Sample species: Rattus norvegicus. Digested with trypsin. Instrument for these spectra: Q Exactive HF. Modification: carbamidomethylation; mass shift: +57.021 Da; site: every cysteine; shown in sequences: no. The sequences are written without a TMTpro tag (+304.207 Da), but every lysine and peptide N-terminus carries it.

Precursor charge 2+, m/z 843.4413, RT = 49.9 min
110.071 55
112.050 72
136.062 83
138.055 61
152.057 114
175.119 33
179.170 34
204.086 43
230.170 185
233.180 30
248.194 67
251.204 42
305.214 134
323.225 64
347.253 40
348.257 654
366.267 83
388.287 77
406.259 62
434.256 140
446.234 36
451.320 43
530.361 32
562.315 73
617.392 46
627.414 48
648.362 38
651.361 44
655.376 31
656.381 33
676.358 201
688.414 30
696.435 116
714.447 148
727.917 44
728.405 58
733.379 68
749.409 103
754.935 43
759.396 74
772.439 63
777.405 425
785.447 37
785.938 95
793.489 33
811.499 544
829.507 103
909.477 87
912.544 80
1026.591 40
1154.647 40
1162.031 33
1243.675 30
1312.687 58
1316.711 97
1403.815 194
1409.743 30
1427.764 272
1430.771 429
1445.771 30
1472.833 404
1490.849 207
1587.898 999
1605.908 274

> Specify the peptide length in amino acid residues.
The peptide is 9 residues long.

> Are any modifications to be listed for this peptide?
Yes, this peptide has phosphorylation on S8.

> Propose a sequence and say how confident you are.
EQNTPPKS(ph)P
Estimated confidence: 99%

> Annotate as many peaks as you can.
811.499 y5-H3PO4
777.405 b4
1472.833 b8-H3PO4
676.358 b3
1403.815 b7
714.447 y4-H3PO4
434.256 b1
305.214 tag ion
749.409 a4
909.477 y5
912.544 y6-H3PO4
759.396 b4-H2O
562.315 b2
406.259 a1
627.414 internal PPK
617.392 y3-H3PO4
1154.647 y8-H3PO4
1026.591 y7-H3PO4
648.362 a3
446.234 y5-H2O^2+

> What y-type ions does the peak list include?
y5.

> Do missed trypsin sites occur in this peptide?
missed=1; after K7.

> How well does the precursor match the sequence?
The deviation from the calculated m/z of 843.4414 is -0.1 ppm.

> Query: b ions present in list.
b1, b2, b3, b4 and b7.